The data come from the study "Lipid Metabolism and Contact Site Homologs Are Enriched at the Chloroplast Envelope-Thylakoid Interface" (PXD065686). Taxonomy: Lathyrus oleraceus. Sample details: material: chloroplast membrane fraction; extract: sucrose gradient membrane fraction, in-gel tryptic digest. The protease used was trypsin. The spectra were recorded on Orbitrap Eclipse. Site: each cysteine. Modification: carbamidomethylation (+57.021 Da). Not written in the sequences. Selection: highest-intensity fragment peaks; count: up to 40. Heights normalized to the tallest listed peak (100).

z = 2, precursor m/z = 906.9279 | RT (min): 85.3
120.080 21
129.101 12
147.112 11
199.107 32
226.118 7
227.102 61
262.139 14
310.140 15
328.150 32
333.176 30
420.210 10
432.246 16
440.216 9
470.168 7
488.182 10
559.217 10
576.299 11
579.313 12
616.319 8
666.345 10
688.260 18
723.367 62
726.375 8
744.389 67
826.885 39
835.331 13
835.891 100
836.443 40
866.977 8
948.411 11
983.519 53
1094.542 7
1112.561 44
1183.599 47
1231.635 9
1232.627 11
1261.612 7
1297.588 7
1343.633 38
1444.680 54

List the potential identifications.
* AAPETCAEFLGSFVADK - 99%

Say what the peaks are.
imm F (120.080), y1-H2O+ (129.101), y1+ (147.112), PE-CO internal (199.107), PE internal (227.102), y2+ (262.139), PET-H2O internal (310.140), PET internal (328.150), y3+ (333.176), y4+ (432.246), PETC internal (488.182), PETCA internal (559.217), y5+ (579.313), y6+ (666.345), PETCAE internal (688.260), y7+ (723.367), y15-H2O++ (826.885), y15++ (835.891), y8+ (836.443), y9+ (983.519), y10-H2O+ (1094.542), y10+ (1112.561), y11+ (1183.599), y12+ (1343.633), y13+ (1444.680)

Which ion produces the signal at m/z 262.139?
m/z 262.139 corresponds to y2+, i.e. the last 2 residues (DK), charge 1+.

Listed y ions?
y1, y2, y3, y4, y5, y6, y7, y8, y9, y10, y11, y12, y13 and y15.

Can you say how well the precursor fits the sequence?
By calculation the m/z is 906.9273, which means an error of +0.7 ppm.

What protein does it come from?
Serine/threonine-protein kinase stn8 (KIW84_025577, A0A9D5BDA9, Pisum sativum), residues 253 to 269.